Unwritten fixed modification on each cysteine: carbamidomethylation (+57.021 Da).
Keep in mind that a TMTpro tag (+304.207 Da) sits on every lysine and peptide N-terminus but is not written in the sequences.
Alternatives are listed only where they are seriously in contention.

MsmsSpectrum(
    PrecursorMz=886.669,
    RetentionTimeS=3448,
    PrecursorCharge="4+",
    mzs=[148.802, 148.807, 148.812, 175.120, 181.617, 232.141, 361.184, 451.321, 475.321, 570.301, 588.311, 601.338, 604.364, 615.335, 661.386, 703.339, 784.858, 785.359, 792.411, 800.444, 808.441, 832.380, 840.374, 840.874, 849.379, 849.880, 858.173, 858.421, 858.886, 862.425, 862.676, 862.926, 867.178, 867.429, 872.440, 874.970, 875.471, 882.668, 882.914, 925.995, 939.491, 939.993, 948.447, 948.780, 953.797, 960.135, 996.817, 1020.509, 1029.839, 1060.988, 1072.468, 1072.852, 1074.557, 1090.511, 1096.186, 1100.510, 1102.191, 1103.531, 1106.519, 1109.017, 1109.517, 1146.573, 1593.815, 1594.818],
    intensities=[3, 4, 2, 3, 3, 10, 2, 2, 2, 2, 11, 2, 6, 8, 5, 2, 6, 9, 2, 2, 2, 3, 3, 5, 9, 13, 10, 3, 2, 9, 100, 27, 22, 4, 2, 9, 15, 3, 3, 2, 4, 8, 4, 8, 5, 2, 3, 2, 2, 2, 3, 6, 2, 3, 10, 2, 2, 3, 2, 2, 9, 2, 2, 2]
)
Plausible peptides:
1. GLEGPWERPPPLDEPQRDGNS(ph)EDQVEGR [fairly high, 90%]
Monoisotopic mass: 3542.6388 Da | Intensity explained: 31% | Bond coverage: 12 of 27 | From protein: Protein phosphatase 1 regulatory subunit 1B (Ppp1r1b, Q60829) | Protein positions: 151-178 | Taxon: Mus musculus | Measured neutral mass: 3542.647 Da | Order not shown by the fragments: G1-L2, P5-R8, P9-D13, P15-S21, Q24-V25
Peaks accounted for:
- 175.120: y1
- 232.141: y2
- 361.184: y3
- 588.311: y5
- 703.339: y6
- 832.380: y7
- 475.321: b2
- 604.364: b3
- 661.386: b4
- 615.335: b8^2
- 874.970: b13^2
- 939.491: b14^2
- 570.301: y5-18
- 1072.468: y10-98
- 784.858: y14-98^2
- 849.379: y15-98^2
- 1109.017: y20-98^2
- 785.359: y14-98^2 13C
- 849.880: y15-98^2 13C
- 875.471: b13^2 13C
- 939.993: b14^2 13C

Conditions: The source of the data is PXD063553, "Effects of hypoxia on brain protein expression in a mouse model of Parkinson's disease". Derived from Mus musculus. Sample conditions: strain: C57BL/6J; material: substantia nigra; extract: phosphopeptide enrichment (Fe-NTA); method: TMTpro multiplex, Orbitrap LC-MS/MS; mixed conditions: alpha-synuclein monomer or preformed fibril injection, normoxia (21% oxygen) or hypoxia (11% oxygen). Proteins were subjected to digestion with trypsin. Fragmentation mode: HCD.